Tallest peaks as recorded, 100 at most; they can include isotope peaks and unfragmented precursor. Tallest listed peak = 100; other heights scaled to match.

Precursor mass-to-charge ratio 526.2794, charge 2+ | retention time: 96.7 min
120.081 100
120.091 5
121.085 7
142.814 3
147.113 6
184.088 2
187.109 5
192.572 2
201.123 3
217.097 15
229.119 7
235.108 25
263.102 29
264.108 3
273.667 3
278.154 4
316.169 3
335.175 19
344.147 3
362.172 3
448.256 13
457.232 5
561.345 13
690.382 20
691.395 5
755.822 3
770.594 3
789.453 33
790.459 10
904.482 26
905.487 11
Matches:
- FDVELLGMK [secure, 99%]
Mods: none
Molecular formula: C48H78N10O14S
Calculated mass: 1050.5420 Da
Bonds covered: 8 of 8
Residues the ladder does not order: none
Assignments:
F immonium 120.08
F immonium iso1 121.09
y1 147.11
internal VE-CO 201.12
internal VE 229.12
a2 235.11
b2 263.10
b2 iso1 264.11
y2 278.15
y3 335.18
internal DVE 344.15
b3 362.17
y4 448.26
internal DVEL 457.23
y5 561.35
y6 690.38
y7 789.45
y7 iso1 790.46
y8 904.48
y8 iso1 905.49

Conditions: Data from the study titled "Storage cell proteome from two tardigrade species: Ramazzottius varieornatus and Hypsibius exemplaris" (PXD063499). Organisms in this study: Ramazzottius varieornatus and Hypsibius exemplaris. Sample conditions: material: storage cells; treatment: starved 48 h. The enzyme used for digestion was trypsin. The mass spectrometer used was Orbitrap Exploris 480, with HCD as the fragmentation method.